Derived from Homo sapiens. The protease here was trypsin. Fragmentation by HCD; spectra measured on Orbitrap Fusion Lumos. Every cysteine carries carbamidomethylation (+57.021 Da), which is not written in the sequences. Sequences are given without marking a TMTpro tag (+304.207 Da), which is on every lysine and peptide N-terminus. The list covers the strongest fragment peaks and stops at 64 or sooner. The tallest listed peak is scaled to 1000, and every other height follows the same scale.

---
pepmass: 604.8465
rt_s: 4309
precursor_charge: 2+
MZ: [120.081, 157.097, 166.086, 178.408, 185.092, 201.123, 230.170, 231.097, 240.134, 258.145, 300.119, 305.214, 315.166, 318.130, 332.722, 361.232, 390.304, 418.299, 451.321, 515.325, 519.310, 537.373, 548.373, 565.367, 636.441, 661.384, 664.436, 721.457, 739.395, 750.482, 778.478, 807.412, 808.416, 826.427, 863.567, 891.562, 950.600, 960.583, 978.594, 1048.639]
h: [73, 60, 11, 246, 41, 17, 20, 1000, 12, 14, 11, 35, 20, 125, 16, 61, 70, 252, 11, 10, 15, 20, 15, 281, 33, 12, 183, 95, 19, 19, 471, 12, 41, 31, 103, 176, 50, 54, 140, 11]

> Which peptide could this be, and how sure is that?
IFVGGLSPD (99%)

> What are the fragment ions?
231.097: y2
318.130: y3
418.299: b1
565.367: b2
664.436: b3
721.457: b4
778.478: b5
891.562: b6
978.594: b7
300.119: y3-H2O
960.583: b7-H2O
390.304: a1
537.373: a2
636.441: a3
750.482: a5
863.567: a6
950.600: a7
157.097: int(VG)
185.092: int(SP)
201.123: int(LS)
240.134: int(GLS-H2O)
258.145: int(GLS)
315.166: int(GGLS)
120.081: Imm-F
305.214: intact tag

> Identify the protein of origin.
Heterogeneous nuclear ribonucleoprotein D0 (HNRNPD, Q14103), residues 184 to 192.